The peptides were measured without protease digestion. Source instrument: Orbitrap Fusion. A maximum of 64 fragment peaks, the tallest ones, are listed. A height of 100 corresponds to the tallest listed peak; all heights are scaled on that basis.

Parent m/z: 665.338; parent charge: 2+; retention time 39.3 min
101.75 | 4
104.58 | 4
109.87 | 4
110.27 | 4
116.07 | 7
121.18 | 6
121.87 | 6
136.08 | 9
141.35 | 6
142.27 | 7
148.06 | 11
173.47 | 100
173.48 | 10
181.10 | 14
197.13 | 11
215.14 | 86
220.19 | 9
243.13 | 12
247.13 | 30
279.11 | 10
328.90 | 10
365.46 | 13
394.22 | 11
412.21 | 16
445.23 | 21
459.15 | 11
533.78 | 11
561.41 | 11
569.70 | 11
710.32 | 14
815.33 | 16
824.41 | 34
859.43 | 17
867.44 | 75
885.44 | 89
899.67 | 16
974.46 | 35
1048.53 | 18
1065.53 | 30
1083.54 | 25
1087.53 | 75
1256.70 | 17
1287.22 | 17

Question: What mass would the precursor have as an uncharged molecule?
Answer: In daltons, 1328.661, from (m/z − 1.00728) × 2.

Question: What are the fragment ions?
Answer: 148.06 (y1) | 215.14 (a2) | 243.13 (b2) | 247.13 (y2) | 445.23 (y4) | 859.43 (y8) | 867.44 (b8-H2O) | 885.44 (b8) | 974.46 (y9) | 1065.53 (b10-H2O) | 1083.54 (b10) | 1087.53 (y10)

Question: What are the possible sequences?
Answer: EILDSRGNPTVE
Certainty: firm

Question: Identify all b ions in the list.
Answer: b2, b8 and b10.

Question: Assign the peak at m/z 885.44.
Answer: m/z 885.44 represents b8, namely the first 8 residues (EILDSRGN), charge 1+.

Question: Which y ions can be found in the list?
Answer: y1, y2, y4, y8, y9 and y10.